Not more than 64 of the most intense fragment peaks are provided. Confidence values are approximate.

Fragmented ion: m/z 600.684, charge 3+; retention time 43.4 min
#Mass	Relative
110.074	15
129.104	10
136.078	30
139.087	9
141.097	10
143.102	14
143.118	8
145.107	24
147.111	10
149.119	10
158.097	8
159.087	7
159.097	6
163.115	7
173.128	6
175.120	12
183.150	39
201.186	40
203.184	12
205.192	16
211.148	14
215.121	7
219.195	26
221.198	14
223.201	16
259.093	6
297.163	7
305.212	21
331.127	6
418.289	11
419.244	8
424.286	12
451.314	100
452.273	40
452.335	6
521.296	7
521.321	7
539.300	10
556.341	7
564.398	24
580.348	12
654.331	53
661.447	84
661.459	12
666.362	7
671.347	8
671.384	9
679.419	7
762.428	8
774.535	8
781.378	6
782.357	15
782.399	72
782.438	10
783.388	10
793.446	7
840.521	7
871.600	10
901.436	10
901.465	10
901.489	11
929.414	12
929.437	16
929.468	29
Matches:
1. [iTRAQ8plex]-FSDQFPLPLK[iTRAQ8plex] - confident, 99%
PTMs: an iTRAQ 8-plex tag on the N-terminus and an iTRAQ 8-plex tag on K10 | Chemical formula: C72[13C]14H134N18[15N]2O21 | Calculated monoisotopic mass: 1799.0443 Da | Explained intensity: 37% | Bond coverage: 8 of 9 | Protein's organism: Felis catus | Measured neutral mass: 1799.030 Da | Order not fixed by the main ion series: S2-D3
Peak identities: whole tag = 305.212 | a1 = 424.286 | y1 = 451.314 | b1 = 452.273 | b2-H2O = 521.296 | y2 = 564.398 | b3 = 654.331 | y3 = 661.459 | y4 = 774.535 | b4 = 782.399 | y5 = 871.600 | a5 = 901.465 | b5 = 929.468

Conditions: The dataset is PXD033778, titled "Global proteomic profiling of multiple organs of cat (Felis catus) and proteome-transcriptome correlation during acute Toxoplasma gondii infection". Sampled organism(s): Felis catus. The digest was prepared with trypsin. The instrument was TripleTOF 5600.